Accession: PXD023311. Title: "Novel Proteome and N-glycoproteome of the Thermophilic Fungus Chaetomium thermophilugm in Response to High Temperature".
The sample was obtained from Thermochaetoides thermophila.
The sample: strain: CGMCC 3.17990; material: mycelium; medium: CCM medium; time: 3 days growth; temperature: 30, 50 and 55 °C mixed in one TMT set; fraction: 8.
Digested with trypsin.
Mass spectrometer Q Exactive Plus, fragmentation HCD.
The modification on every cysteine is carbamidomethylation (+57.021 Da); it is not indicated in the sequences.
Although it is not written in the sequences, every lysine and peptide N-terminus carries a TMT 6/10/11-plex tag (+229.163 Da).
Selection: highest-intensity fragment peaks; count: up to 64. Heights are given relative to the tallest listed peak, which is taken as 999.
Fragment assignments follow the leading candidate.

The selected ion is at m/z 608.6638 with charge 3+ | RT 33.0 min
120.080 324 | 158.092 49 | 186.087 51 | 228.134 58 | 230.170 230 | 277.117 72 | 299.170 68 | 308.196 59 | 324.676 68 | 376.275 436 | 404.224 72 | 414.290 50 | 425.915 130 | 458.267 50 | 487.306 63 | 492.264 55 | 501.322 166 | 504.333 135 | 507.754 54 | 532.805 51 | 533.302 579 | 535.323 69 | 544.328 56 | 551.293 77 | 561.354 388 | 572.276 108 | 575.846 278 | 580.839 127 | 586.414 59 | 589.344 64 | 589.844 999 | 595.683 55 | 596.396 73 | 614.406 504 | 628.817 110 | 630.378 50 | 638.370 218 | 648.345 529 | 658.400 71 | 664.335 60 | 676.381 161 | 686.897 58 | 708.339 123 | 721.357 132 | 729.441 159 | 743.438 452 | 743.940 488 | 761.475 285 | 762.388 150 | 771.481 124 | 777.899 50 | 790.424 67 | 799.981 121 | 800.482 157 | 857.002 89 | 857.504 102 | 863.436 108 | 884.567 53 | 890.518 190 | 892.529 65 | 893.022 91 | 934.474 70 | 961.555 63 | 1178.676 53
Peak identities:
404.224: y4
551.293: y5 +F
648.345: y6 +P
324.676: y6^2+
762.388: y7 +N
863.436: y8 +T
934.474: y9 +A
414.290: b2 +AI
501.322: b3 +S
614.406: b4 +L
761.475: b5 +F
890.518: b6 +E
961.555: b7 +A
158.092: y1-NH3
596.396: b4-H2O
586.414: a4
120.080: immonium F
230.170: tag ion
Peptide call: AISLFEATNPFTGAR
Conf.: high
Other contenders: -
Molecular formula: C80[13C]4H131N20[15N]O24
Theoretical neutral mass: 1822.9780 Da
Precursor error: -4.6 ppm
Backbone bonds with an ion: 10 of 14
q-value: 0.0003
Protein match: Selenoprotein O (CTHT_0006020, G0RYA7)
Organism: Chaetomium thermophilum
Precursor neutral mass: 1822.970 Da